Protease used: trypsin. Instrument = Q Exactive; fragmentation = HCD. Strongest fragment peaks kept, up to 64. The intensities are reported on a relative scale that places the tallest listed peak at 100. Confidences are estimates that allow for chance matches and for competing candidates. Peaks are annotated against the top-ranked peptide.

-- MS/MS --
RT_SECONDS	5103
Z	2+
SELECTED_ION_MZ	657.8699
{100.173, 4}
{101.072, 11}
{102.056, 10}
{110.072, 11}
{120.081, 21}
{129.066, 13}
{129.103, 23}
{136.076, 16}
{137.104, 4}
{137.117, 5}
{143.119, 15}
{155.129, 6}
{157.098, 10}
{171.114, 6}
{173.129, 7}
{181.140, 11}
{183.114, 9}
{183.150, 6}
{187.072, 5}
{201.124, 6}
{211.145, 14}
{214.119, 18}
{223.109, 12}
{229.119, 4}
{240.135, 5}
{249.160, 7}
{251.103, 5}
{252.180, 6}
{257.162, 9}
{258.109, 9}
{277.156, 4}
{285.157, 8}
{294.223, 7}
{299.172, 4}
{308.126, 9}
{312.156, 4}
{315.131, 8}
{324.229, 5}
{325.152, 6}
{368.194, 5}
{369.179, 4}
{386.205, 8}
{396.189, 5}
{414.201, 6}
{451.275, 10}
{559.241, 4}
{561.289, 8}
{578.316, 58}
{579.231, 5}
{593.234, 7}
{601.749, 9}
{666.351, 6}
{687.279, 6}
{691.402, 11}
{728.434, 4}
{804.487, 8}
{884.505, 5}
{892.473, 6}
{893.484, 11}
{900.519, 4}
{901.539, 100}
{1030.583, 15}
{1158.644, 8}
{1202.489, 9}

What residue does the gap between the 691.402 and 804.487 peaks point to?
The match is leucine or isoleucine (L/I): gap 113.085, residue mass 113.084.

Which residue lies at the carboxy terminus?
Arginine (R)

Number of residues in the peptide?
Residue count: 12.

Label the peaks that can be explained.
901.539 [y7], 578.316 [y4], 129.103 [a2], 214.119 [b3], 1030.583 [y8], 211.145 [internal PL], 129.066 [internal GA], 101.072 [internal GA-CO], 691.402 [y5], 181.140 [y1], 157.098 [b2], 102.056 [E immonium], 451.275 [y7++], 257.162 [a4], 258.109 [internal GAE], 386.205 [a5], 1158.644 [y10], 561.289 [y4-NH3], 285.157 [b4], 804.487 [y6], 414.201 [b5], 183.150 [internal PL-CO], 396.189 [b5-H2O], 324.229 [internal PLL], 884.505 [y7-NH3]

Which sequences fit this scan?
- GVGAEPLLPWNR(+6)	0.99

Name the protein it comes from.
5'-3' exoribonuclease 2 (XRN2, Q9H0D6), residues 884 to 895.

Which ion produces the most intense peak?
Peak m/z 901.539 -> y7: the last 7 residues (PLLPWNR), charge 1+.

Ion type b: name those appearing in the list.
b2, b3, b4 and b5.

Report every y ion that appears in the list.
y1, y4, y5, y6, y7, y8 and y10.